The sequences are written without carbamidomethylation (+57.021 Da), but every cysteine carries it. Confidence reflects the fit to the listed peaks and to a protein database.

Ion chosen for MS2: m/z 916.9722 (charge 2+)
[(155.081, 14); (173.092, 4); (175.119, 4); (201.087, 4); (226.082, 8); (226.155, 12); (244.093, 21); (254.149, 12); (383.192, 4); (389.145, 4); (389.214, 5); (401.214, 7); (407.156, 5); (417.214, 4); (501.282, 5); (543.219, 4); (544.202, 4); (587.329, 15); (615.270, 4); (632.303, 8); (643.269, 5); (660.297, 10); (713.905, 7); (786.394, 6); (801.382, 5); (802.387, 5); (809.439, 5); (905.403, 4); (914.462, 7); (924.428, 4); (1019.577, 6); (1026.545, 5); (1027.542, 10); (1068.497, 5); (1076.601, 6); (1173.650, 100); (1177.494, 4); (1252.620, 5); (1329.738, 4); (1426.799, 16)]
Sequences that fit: {"ENYPGVPGPLSGYELLK": 0.90}
Formula: C85H129N19O26 | Calculated mass: 1831.9356 Da | Precursor error: -3.1 ppm | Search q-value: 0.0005 | Organism: Aquifex aeolicus | Neutral mass: 1831.930 Da | Termini: one end was not made by the enzyme
Peak identities: y_7 (809.439); y_9 (1019.577); y_10 (1076.601); y_11 (1173.650); y_11^2+ (587.329); y_13 (1329.738); y_14 (1426.799); y_14^2+ (713.905); b_2 (244.093); b_3 (407.156); b_6 (660.297); y_9-18^2+ (501.282); b_2-18 (226.082); b_3-18 (389.145); b_5-18 (543.219); b_5-17 (544.202); b_6-17 (643.269); a_6 (632.303); PG internal (155.081); PGV internal (254.149); YPGV internal (417.214)

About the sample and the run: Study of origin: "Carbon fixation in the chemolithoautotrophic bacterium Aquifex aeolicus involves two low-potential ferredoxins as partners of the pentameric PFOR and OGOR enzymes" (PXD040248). Sample species: Aquifex aeolicus. Sample details: strain: VF5; material: cells; medium: SME mineral medium with thiosulfate under H2/CO2; time: late exponential phase; extract: total protein extract (5% SDS), S-Trap digestion. Cleavage enzyme: trypsin. Run on Q Exactive, fragmented with HCD.